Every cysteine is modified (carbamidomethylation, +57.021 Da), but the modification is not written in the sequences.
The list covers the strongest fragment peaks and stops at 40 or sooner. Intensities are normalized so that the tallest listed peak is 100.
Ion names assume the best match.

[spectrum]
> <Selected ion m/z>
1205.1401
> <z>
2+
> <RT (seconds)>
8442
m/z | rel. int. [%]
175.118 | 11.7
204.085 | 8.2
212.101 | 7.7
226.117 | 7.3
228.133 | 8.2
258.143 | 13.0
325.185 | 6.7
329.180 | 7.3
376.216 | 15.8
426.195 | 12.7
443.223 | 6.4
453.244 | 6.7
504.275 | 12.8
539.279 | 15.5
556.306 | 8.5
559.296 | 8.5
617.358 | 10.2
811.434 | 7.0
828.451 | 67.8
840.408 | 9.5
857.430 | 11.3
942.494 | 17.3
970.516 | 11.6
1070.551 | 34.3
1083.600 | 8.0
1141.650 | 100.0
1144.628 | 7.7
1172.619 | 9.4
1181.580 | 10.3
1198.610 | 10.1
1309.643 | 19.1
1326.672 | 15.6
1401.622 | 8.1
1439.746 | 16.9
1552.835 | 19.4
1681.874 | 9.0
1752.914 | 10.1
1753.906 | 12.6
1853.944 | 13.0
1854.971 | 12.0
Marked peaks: 212.101 int. NP | 228.133 int. NL | 258.143 b3+ | 325.185 int. PNL | 329.180 b4+ | 376.216 y3+ | 426.195 b5-NH3+ | 443.223 b5+ | 453.244 int. PNLQ | 504.275 y4+ | 539.279 b6-NH3+ | 556.306 b6+ | 617.358 y5+ | 811.434 y7-NH3+ | 828.451 y7+ | 840.408 b9-NH3+ | 857.430 b9+ | 942.494 y8+ | 970.516 b10+ | 1070.551 y10+ | 1083.600 b11+ | 1181.580 y11-NH3+ | 1198.610 y11+ | 1309.643 y12-NH3+ | 1326.672 y12+ | 1439.746 y13+ | 1552.835 y14+ | 1681.874 y15+ | 1752.914 y16+ | 1753.906 y16+ isotope | 1853.944 y17+
Interpretation: SGLANLTAELLQQGANPNLQTQK, probability 99%
Mods: none
Molecular formula: C102H173N31O36
Share of listed intensity explained: 72%
Cleavages seen: 16 of 22
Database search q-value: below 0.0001
Organism: Sparus aurata
Residues whose order the peaks leave open: S1-L3, G14-A15, P17-N18, T21-K23

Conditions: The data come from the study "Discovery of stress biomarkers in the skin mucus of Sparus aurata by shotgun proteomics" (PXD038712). Source species: Sparus aurata. Recorded for this sample: material: skin mucus; treatment: hypoxia. Proteolysis was carried out with trypsin. Acquisition instrument: Q Exactive.